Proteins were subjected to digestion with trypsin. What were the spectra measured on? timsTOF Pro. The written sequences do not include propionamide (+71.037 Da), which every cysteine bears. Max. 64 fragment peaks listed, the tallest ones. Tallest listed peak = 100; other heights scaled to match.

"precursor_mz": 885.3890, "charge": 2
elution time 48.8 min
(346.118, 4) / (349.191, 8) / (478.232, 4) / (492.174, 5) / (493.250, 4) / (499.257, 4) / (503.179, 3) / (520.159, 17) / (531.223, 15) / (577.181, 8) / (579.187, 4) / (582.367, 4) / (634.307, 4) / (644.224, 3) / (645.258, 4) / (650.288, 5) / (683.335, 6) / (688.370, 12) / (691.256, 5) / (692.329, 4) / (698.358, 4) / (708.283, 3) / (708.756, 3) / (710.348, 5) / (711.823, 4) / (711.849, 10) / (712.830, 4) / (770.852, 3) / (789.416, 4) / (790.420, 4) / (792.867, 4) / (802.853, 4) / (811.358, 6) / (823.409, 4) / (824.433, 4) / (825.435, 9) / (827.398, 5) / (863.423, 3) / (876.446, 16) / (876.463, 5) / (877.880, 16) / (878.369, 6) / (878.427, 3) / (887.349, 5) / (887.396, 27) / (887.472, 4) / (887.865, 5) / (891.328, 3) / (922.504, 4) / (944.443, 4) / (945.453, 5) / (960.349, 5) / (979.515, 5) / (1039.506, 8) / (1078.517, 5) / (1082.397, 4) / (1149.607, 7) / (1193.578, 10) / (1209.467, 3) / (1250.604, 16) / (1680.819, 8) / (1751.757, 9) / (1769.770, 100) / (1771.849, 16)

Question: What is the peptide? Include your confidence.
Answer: CGNCGPGYSTPLEAMK - 99%

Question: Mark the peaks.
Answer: y3 = 349.191, y4 = 478.232, y6 = 688.370, y7 = 789.416, y8 = 876.446, y9 = 1039.506, y11 = 1193.578, y12 = 1250.604, y13++ = 712.830, b3 = 346.118, b4 = 520.159, b5 = 577.181, b10 = 1082.397, y10-H2O = 1078.517, parent = 1769.770

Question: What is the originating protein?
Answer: Methanethiol oxidase (SELENBP1, Q13228), residues 5 to 20.

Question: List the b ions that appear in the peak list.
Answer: b3, b4, b5 and b10.

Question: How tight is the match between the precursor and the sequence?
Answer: The m/z calculates to 885.3864, so the error is +2.9 ppm.